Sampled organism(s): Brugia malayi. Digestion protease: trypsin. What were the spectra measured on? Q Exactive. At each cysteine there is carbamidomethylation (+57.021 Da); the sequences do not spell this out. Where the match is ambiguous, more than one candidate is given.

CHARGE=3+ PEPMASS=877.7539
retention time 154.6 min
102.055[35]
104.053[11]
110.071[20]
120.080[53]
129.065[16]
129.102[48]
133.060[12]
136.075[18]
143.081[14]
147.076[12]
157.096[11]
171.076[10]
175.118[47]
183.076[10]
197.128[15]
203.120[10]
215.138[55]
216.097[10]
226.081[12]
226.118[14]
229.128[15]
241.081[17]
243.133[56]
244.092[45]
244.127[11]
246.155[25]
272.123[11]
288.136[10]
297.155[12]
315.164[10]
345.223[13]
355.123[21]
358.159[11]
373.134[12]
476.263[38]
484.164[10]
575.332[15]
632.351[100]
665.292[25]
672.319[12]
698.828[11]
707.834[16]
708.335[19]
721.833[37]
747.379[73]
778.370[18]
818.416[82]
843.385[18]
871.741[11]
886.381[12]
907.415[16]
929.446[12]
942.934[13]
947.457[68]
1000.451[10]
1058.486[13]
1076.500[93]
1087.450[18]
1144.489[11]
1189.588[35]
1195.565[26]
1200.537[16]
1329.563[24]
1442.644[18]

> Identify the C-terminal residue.
Residue: arginine (R).

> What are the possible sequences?
1. IEN[Deamidated]QEGVDKADEIIEEADGVMVAR (0.98)

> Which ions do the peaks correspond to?
- 632.351: y6
- 1076.500: y10
- 818.416: y8
- 747.379: y7
- 947.457: y9
- 243.133: b2
- 215.138: a2
- 129.102: internal GV-CO
- 175.118: y1
- 244.092: internal N[Deamidated]Q
- 476.263: y4
- 721.833: b13 2+
- 102.055: imm. E
- 1189.588: y11
- 665.292: b12 2+
- 246.155: y2
- 355.123: internal EN[Deamidated]Q-H2O
- 778.370: b14 2+
- 907.415: b16 2+
- 1200.537: b11
- 229.128: y2-NH3
- 575.332: y5
- 345.223: y3
- 1058.486: y10-H2O
- 942.934: b17 2+
- 886.381: b8
- 929.446: y9-H2O
- 373.134: internal EN[Deamidated]Q
- 272.123: internal GVD
- 871.741: p-H2O 3+
- 358.159: b3
- 244.127: internal DK
- 104.053: imm. M
- 157.096: internal GV
- 216.097: internal N[Deamidated]Q-CO
- 288.136: internal GVM
- 1000.451: b18 2+
- 315.164: internal DKA

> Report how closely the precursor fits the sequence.
m/z calculated: 877.7533. Resulting error: +0.7 ppm.

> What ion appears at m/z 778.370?
For m/z 778.370, the assignment is b14 2+: the first 14 residues (IENQEGVDKADEII), charge 2+.